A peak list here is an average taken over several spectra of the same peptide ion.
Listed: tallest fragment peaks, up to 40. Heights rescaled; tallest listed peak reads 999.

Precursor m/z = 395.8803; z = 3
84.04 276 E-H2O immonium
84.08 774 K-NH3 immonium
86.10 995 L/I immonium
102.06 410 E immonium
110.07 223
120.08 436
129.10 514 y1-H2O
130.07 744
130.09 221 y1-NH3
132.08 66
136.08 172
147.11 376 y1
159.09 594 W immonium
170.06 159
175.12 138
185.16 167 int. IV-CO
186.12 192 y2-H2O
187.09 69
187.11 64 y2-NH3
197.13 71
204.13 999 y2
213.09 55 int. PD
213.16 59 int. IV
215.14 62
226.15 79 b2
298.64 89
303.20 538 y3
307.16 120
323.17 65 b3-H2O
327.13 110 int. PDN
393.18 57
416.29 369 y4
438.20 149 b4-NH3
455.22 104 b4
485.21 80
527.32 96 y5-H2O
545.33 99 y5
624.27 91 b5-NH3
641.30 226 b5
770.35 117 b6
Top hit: KPDNWEIVGK, probability 0.99
Modifications: none
Explained intensity: 76%
Bonds covered: 7 of 9
Source protein: Glutamate/aspartate import solute-binding protein (gltI, P37902)
Location: 218-227
Organism: Escherichia coli
Order taken from the database: K1-P2, D3-N4

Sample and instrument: In terms of species, the sample is from Escherichia coli. Fragmentation was done with HCD.